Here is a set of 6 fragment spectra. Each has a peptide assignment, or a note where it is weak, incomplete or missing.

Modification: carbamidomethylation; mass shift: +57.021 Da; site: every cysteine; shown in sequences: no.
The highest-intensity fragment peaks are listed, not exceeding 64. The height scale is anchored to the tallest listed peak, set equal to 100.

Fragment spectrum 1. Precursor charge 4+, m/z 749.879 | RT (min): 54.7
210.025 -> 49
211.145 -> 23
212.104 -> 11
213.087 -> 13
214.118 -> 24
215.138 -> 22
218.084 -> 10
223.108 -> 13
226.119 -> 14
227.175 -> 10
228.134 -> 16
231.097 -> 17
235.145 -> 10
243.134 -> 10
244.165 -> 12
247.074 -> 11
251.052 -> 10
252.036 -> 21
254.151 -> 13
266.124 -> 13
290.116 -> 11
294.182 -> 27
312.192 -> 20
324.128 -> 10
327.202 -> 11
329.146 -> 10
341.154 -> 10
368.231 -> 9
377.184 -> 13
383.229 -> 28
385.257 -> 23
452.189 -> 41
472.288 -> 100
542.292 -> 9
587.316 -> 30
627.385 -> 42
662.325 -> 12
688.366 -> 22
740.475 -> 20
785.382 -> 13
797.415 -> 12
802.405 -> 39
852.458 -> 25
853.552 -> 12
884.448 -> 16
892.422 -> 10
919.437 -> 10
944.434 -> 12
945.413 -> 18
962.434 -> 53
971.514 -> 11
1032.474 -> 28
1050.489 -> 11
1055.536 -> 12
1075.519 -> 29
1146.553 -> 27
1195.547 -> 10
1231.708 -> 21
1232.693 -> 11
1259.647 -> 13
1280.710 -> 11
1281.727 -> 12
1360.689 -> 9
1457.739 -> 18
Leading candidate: ADHQPITEASYVNIPTIALCNTDSPLR, uncertain, 50%; ADHQPLTEASYVNIPTIALCNTDSPLR, uncertain, 50%
These differ only by I and L, which have the same mass.
Fragment ions for the leading candidate: 472.288 (y4); 962.434 (y8); 452.189 (b4); 802.405 (y7); 587.316 (y5); 1075.519 (y9); 1032.474 (b10-H2O); 383.229 (int PTIA); 1146.553 (y10); 294.182 (int PIT-H2O); 214.118 (int VN); 385.257 (y3); 211.145 (int PI); 215.138 (int IT); 688.366 (y6); 312.192 (int PIT); 1457.739 (y13); 945.413 (y8-NH3); 231.097 (int TE); 228.134 (y4-NH3^2); 226.119 (int QP); 377.184 (int YVN); 213.087 (int TE-H2O); 266.124 (int HQ); 785.382 (y7-NH3); 1259.647 (y11); 944.434 (y8-H2O); 662.325 (b6); 327.202 (int VNI); 1050.489 (b10); 218.084 (b4-NH3^2); 324.128 (b3); 892.422 (b8); 1195.547 (b11-H2O); 1360.689 (y12); 368.231 (y3-NH3)

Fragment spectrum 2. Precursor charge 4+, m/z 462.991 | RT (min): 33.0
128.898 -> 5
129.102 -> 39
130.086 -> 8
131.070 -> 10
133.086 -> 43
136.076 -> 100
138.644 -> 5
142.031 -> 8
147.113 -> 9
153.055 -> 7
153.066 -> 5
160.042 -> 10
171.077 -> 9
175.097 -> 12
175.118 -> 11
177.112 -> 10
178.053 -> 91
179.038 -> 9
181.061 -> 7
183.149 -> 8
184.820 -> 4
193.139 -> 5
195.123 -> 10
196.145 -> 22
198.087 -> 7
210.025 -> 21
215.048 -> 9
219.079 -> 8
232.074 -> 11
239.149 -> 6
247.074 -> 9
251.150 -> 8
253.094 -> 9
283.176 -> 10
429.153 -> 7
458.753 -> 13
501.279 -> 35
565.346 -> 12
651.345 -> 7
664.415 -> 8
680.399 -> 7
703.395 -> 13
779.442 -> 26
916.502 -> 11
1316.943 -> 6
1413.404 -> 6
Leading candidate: ACQSIYPLHDVYVRK, probable, 90%
Calculated mass: 1847.9352 Da
Backbone bonds with an ion: 6 of 14
Taxon: Xenopus laevis
Fragment ions: 136.076 (Y immonium); 129.102 (y1-H2O); 779.442 (y6); 458.753 (y7^2); 565.346 (y4); 232.074 (b2); 916.502 (y7); 283.176 (y4^2); 147.113 (y1); 130.086 (y1-NH3); 664.415 (y5); 429.153 (b4-H2O)

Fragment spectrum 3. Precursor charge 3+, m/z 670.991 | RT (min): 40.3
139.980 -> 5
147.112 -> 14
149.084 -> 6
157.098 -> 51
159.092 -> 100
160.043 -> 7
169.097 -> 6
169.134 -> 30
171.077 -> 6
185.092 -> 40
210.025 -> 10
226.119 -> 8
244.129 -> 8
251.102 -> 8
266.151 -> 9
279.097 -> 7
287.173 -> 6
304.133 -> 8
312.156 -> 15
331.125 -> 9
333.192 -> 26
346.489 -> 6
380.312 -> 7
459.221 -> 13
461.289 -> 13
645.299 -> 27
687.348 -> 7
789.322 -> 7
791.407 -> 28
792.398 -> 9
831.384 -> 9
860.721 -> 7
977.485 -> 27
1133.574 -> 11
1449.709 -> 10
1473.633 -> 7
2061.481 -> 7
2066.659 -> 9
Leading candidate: SPVDYGTSAGVWSQDKWK, probable, 90%
Calculated mass: 2009.9483 Da
Backbone bonds with an ion: 8 of 17
Fragment ions: 159.092 (W immonium); 157.098 (a2); 185.092 (b2); 791.407 (y6); 977.485 (y7); 333.192 (y2); 312.156 (int PVD); 147.112 (y1); 461.289 (y3); 459.221 (int SQDK); 1133.574 (y9); 1449.709 (y13); 331.125 (int SQD); 266.151 (b3-H2O); 251.102 (int DY-CO); 244.129 (int DK); 279.097 (int DY); 687.348 (y5-NH3)

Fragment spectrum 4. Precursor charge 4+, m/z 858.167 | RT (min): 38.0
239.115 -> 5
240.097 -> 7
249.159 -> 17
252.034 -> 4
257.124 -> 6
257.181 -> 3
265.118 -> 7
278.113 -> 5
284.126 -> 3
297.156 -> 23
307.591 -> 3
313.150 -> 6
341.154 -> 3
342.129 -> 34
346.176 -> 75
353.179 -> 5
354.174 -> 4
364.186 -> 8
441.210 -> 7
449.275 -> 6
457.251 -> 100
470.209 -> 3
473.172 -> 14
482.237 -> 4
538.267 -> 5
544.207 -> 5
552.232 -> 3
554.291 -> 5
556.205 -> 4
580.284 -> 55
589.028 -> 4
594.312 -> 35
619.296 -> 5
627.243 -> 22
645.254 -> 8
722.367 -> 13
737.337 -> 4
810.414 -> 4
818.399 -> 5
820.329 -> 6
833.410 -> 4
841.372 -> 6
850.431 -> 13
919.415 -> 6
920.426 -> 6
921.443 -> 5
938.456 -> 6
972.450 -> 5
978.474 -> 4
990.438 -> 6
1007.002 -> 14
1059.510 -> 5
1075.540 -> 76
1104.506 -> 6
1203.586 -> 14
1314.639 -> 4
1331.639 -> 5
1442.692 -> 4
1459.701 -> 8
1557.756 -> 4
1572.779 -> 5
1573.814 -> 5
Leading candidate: VTYIPDEMATPQAPSQQLQQQPQQQHPQGR, probable, 90%
Calculated mass: 3428.6531 Da
Backbone bonds with an ion: 13 of 29
Fragment ions: 457.251 (y4); 1075.540 (y9); 346.176 (b3-H2O); 594.312 (y5); 342.129 (int PDE); 297.156 (int PQA); 1203.586 (y10); 1007.002 (y17^2); 473.172 (int PDEM); 722.367 (y6); 850.431 (y7); 645.254 (int PDEMAT); 1459.701 (y12); 364.186 (b3); 441.210 (int PSQQ); 265.118 (int TY); 313.150 (int PSQ); 257.124 (int QQ); 619.296 (int PQQQH); 1572.779 (y13); 544.207 (int PDEMA); 818.399 (b7); 538.267 (y9^2); 554.291 (int PSQQL); 353.179 (y6-NH3^2); 1331.639 (y11); 833.410 (y7-NH3); 482.237 (int QQQP); 1314.639 (y11-NH3); 1442.692 (y12-NH3); 354.174 (int QQP); 978.474 (y8)

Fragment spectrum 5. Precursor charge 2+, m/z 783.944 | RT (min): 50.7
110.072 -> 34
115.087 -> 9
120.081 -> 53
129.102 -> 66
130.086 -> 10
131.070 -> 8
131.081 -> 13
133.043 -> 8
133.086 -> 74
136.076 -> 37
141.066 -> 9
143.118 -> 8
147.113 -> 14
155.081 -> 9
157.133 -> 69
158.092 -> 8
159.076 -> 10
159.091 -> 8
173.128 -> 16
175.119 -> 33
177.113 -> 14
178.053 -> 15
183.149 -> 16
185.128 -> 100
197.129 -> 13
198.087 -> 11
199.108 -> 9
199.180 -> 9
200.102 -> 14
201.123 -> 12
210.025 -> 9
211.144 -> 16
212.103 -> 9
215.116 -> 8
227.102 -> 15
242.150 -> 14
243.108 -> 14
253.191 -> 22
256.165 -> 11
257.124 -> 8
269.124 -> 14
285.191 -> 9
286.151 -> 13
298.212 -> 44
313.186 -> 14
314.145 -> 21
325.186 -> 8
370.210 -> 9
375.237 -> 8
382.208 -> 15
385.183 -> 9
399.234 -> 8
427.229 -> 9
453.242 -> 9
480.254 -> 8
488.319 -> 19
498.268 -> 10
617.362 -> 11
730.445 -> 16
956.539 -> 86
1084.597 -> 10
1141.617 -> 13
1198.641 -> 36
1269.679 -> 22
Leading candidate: ALIAGGGAPEIELSLR, secure, 99%
Calculated mass: 1565.8777 Da
Backbone bonds with an ion: 11 of 15
Fragment ions: 185.128 (b2); 956.539 (y8); 157.133 (a2); 298.212 (b3); 1198.641 (y12); 175.119 (y1); 1269.679 (y13); 488.319 (y4); 730.445 (y6); 243.108 (int AGGG); 242.150 (int IAG); 1141.617 (y11); 617.362 (y5); 1084.597 (y10); 158.092 (y1-NH3); 375.237 (y3)

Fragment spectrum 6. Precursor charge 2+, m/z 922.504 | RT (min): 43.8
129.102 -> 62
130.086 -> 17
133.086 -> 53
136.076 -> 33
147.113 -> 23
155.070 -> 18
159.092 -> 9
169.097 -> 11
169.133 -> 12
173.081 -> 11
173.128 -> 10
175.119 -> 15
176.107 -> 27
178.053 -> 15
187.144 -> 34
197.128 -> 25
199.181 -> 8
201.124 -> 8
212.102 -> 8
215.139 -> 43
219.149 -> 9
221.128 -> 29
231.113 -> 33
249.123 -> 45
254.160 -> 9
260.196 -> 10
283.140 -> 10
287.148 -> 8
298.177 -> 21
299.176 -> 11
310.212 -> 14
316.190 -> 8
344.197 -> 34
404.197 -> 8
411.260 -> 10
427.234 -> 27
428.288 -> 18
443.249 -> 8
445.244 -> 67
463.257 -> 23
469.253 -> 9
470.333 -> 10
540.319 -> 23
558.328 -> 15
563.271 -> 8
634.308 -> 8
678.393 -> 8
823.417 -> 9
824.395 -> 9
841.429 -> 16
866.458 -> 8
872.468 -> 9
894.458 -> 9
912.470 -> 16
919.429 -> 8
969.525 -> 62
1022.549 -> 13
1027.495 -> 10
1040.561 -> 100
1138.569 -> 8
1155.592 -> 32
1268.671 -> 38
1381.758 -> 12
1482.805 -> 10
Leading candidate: FTITIIDAPGHRDFIK, secure, 99%
Calculated mass: 1842.9992 Da
Backbone bonds with an ion: 11 of 15
Fragment ions: 1040.561 (y9); 445.244 (b4-H2O); 969.525 (y8); 129.102 (y1-H2O); 249.123 (b2); 215.139 (int TI); 1268.671 (y11); 344.197 (b3-H2O); 187.144 (int TI-CO); 231.113 (b2-H2O); 1155.592 (y10); 221.128 (a2); 197.128 (int TI-H2O); 463.257 (b4); 147.113 (y1); 130.086 (y1-NH3); 558.328 (b5-H2O); 1022.549 (y9-H2O); 1381.758 (y12); 169.097 (int AP); 1482.805 (y13); 260.196 (y2); 872.468 (y7); 563.271 (int PGHRD); 1138.569 (y10-NH3); 678.393 (y5); 443.249 (int TIID)

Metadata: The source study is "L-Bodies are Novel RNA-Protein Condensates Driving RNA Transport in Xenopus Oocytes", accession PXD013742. In terms of species, the sample is from Xenopus laevis. The peptides result from digestion with trypsin. Instrument = Q Exactive.